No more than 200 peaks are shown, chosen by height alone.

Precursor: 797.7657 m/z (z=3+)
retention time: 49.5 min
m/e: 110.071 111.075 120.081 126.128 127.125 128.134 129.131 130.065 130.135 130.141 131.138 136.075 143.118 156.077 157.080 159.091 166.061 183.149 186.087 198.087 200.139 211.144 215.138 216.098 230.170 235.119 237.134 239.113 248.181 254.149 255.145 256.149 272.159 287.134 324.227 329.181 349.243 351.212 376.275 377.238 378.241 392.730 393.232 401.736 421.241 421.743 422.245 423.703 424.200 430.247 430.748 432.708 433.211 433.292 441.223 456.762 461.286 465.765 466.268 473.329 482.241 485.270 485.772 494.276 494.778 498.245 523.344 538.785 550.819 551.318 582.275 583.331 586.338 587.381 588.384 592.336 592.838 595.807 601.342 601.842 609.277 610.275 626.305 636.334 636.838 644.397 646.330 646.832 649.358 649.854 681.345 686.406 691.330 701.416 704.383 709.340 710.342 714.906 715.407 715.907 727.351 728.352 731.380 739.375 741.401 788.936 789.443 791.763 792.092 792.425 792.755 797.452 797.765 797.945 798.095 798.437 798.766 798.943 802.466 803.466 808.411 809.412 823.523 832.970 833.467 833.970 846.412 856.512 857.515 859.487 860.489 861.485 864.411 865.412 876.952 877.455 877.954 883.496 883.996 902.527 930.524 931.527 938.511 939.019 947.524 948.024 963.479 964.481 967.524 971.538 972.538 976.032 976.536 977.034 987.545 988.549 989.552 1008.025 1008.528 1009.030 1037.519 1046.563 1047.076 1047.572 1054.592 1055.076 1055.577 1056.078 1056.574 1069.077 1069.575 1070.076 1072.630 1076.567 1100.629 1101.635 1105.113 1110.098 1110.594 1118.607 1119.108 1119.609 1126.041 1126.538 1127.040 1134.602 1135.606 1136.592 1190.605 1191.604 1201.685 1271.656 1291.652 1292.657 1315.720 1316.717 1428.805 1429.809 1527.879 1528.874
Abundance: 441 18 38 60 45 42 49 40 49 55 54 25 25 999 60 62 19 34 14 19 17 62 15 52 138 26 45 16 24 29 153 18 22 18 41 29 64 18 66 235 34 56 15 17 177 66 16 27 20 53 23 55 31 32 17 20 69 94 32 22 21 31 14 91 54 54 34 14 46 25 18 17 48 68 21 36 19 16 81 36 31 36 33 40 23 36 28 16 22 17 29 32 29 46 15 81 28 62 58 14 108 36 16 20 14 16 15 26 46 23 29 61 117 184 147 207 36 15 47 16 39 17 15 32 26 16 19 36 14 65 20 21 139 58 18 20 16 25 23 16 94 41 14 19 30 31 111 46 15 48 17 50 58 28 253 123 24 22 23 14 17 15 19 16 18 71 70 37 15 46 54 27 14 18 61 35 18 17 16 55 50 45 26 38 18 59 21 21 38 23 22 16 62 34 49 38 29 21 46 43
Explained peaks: H immonium at 110.071; H immonium 13C at 111.075; F immonium at 120.081; reporter ion at 126.128; reporter ion at 127.125; reporter ion at 128.134; reporter ion at 129.131; reporter ion at 130.135; reporter ion at 130.141; reporter ion at 131.138; y1 at 156.077; y1 13C at 157.080; W immonium at 159.091; int PI-28 at 183.149; int QG at 186.087; int TN-18 at 198.087; int PI at 211.144; int IT at 215.138; int TN at 216.098; intact tag at 230.170; y2-18 at 237.134; int HT at 239.113; int GIT-18 at 254.149; y2 at 255.145; y2 13C at 256.149; int GIT at 272.159; int TQG at 287.134; int ITN at 329.181; a1 at 349.243; b1 at 377.238; b1 13C at 378.241; y7-18^2 at 423.703; y7-17^2 at 424.200; y7^2 at 432.708; y7^2 13C at 433.211; y3 at 441.223; y8^2 at 482.241; y4 at 498.245; y9^2 at 538.785; b3 at 587.381; b3 13C at 588.384; y10^2 at 595.807; y5-17 at 609.277; y5 at 626.305; b4 at 644.397; y11^2 at 646.330; y11^2 13C at 646.832; b5 at 701.416; y6-18 at 709.340; y6-18 13C at 710.342; y6 at 727.351; y6 13C at 728.352; y13^2 at 731.380; prec-18^3 at 791.763; prec-17^3 at 792.092; prec-17^3 13C at 792.425; prec-17^3 13C2 at 792.755; prec^3 at 797.765; prec^3 13C at 798.095; b6 at 802.466; b6 13C at 803.466; b15^2 at 832.970; b15^2 13C at 833.467; b15^2 13C2 at 833.970; b7 at 859.487; b7 13C at 860.489; b7 13C2 at 861.485; y7 at 864.411; y7 13C at 865.412; b16^2 at 883.496; b16^2 13C at 883.996; a8 at 902.527; b8 at 930.524; b8 13C at 931.527; b17-18^2 at 938.511; b17-18^2 13C at 939.019; b17^2 at 947.524; b17^2 13C at 948.024; y8 at 963.479; y8 13C at 964.481; b18-17^2 at 967.524; b18^2 at 976.032; b18^2 13C at 976.536; b18^2 13C2 at 977.034; b9 at 987.545; b9 13C at 988.549; b9 13C2 at 989.552; y20^2 at 1008.025; y20^2 13C at 1008.528; y20^2 13C2 at 1009.030; b19^2 at 1069.077; b19^2 13C at 1069.575; b19^2 13C2 at 1070.076; a10 at 1072.630; y9 at 1076.567; b10 at 1100.629; b10 13C at 1101.635; b20-17^2 at 1110.098; b20-17^2 13C at 1110.594; b20^2 at 1118.607; b20^2 13C at 1119.108; b20^2 13C2 at 1119.609; y10 at 1190.605; y10 13C at 1191.604; b11 at 1201.685; y11 at 1291.652; y11 13C at 1292.657; b12 at 1315.720; b12 13C at 1316.717; b13 at 1428.805; b13 13C at 1429.809; b14 at 1527.879; b14 13C at 1528.874
Call: [+229.1629]-FPIGGTGAGITNIVHTQGWVH 99%
PTMs: a TMT 6/10/11-plex tag on the N-terminus
Precursor mass error: +2.3 ppm
Backbone bonds with an ion: 19 of 20
Protein: Dissimilatory-type sulfite reductase subunit beta (dsrB, A0A6P1ZKV4)
Location: 130-150
Protein's organism: Oceanidesulfovibrio marinus
Cleavage: one end was not made by the enzyme

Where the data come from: Sample origin: Oceanidesulfovibrio marinus. Sample conditions: run type: fraction series; strain: CS1; material: cells. Proteins were proteolysed with trypsin. MS/MS on Q Exactive Plus, fragmentation by HCD.